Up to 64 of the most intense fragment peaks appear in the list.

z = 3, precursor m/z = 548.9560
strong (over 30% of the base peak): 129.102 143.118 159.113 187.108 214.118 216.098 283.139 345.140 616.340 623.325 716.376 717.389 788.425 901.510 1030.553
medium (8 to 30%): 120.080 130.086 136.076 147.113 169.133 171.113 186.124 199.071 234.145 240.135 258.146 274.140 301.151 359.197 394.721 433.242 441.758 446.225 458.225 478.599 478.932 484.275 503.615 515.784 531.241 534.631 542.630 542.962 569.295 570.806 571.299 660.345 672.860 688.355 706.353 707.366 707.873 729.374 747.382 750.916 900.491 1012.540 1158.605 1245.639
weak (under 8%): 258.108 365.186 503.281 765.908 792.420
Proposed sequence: (carb)-AVSVSQELATPRESK
Estimated confidence: very likely
Chemical formula: C68H117N21O26
Precursor mass error: -1.0 ppm
Explained intensity: 71%
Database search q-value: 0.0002
Source protein: SWI/SNF-related matrix-associated actin-dependent regulator of chromatin subfamily B member 1-A isoform X1 (LOC113503098, A0A7E5WKR5)
Position in protein: 96-110
Protein's organism: Trichoplusia ni
Order not fixed by the main ion series: P11-E13
Matched peaks: 129.102 (y1-H2O); 130.086 (y1-NH3); 147.113 (y1); 159.113 (internal VS-CO); 186.124 (a2); 187.108 (internal VS); 214.118 (b2); 216.098 (internal SQ); 234.145 (y2); 258.108 (internal QE); 274.140 (internal SVS); 283.139 (b3-H2O); 301.151 (b3); 345.140 (internal SQE); 359.197 (y6++); 394.721 (y7++); 458.225 (internal SQEL); 515.784 (y9++); 570.806 (y10-H2O++); 571.299 (y10-NH3++); 616.340 (y5); 623.325 (y11++); 672.860 (y12++); 707.366 (y13-H2O++); 707.873 (y13-H2O++ iso1); 716.376 (y13++); 717.389 (y6); 765.908 (y14++); 788.425 (y7); 901.510 (y8); 1012.540 (y9-H2O); 1030.553 (y9); 1158.605 (y10); 1245.639 (y11)

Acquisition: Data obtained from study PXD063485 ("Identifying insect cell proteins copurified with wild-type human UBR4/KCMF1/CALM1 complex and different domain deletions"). This one is from Trichoplusia ni. The sample: strain: High Five cells; material: purified recombinant human UBR4/KCMF1/CALM1 complex with copurified insect proteins; extract: HisTrap affinity and size-exclusion purification. Digest: trypsin. Peptides were fragmented with HCD and the spectra were recorded on Orbitrap Exploris 480.